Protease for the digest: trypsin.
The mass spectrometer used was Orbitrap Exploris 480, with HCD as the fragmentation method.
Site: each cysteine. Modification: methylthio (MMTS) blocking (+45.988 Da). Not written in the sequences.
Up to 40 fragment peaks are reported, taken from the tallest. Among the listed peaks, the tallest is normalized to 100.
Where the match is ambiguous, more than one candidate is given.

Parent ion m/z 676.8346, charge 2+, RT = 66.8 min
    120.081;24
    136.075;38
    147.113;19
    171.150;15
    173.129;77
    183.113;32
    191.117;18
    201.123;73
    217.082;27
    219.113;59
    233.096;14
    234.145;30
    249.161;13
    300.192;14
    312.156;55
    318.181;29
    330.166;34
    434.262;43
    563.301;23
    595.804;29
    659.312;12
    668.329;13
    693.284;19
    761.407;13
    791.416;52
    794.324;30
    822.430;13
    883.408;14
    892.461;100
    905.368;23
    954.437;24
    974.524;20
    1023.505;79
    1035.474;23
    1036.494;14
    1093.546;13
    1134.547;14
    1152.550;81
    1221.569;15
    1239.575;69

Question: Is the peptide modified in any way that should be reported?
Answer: The answer is no.

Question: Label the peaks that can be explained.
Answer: y1 147.11, a2 173.13, b2-H2O 183.11, b2 201.12, int(SE) 217.08, int(MT) 233.10, y2 234.15, b3-H2O 312.16, b3 330.17, y4 434.26, y5 563.30, y7 791.42, y8 892.46, y9 1023.51, y10 1152.55, y11-H2O 1221.57, y11 1239.58

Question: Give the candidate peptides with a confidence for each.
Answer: LSEMTDLESISK
Estimated confidence: almost certain, 99%
Runners-up: none found